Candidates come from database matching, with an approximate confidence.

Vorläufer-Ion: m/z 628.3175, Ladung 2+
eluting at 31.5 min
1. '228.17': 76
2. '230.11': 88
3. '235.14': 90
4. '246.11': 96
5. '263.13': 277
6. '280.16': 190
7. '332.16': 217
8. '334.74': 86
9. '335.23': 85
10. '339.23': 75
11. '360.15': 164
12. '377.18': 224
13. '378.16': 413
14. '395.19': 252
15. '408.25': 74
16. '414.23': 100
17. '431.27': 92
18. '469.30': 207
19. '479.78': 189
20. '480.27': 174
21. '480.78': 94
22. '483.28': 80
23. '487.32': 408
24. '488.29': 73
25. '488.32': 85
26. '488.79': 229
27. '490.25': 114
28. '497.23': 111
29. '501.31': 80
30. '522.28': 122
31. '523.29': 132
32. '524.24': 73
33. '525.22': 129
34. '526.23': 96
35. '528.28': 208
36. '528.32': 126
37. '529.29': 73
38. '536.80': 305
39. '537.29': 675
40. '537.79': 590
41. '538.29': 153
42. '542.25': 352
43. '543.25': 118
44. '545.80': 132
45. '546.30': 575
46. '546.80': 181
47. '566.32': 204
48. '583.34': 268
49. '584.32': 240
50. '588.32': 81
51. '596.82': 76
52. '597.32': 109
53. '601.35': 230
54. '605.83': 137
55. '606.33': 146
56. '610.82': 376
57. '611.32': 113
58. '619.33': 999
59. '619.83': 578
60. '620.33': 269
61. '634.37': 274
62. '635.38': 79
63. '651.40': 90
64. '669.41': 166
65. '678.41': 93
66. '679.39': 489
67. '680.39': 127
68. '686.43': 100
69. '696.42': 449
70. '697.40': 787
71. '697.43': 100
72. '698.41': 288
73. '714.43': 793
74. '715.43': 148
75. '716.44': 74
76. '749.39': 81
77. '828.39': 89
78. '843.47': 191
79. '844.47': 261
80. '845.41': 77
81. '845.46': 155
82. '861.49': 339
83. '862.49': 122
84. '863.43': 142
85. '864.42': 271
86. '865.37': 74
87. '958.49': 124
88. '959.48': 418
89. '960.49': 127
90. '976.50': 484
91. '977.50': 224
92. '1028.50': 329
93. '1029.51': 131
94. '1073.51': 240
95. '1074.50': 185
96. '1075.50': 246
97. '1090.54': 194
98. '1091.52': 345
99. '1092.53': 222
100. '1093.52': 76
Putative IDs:
1. QVKSGTIFDNF (confidence 99%)
Mods: none; Formula: C57H86N14O18; Monoisotopic mass: 1254.6245 Da; Precursor mass error: -3.2 ppm; Share of listed intensity explained: 43%; Bond coverage: 6 of 10; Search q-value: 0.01; Protein match: Calreticulin (CALR, P27797); Residues: 320-330; Observed mass: 1254.620 Da; Order taken from the database: Q1-V2, K3-T6
Labelled peaks:
619.33 → p-H2O 2+
714.43 → b7
697.40 → b7-NH3
976.50 → b9
696.42 → b7-H2O
959.48 → b9-NH3
378.16 → y3-NH3
542.25 → y4
861.49 → b8
1028.50 → y9
263.13 → y2-NH3
583.34 → b6-H2O
844.47 → b8-NH3
395.19 → y3
1073.51 → b10-NH3
601.35 → b6
377.18 → y3-H2O
977.50 → b9 M+1
1090.54 → b10
843.47 → b8-H2O
280.16 → y2
1074.50 → b10-NH3 M+1
715.43 → b7 M+1
1029.51 → y9 M+1
525.22 → y4-NH3
960.49 → b9-NH3 M+1
958.49 → b9-H2O
862.49 → b8 M+1
543.25 → y4 M+1
483.28 → b5-NH3
845.41 → b8-NH3 M+1
228.17 → b2
339.23 → b3-NH3

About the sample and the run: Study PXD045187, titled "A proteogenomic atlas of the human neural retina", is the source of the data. Sample organism: Homo sapiens. Experimental condition: material: neural retina; clinical group: healthy (no visual impairment). Digested with chymotrypsin. The spectra were recorded on timsTOF Pro 2. Fragment tolerance: 0.5 m/z.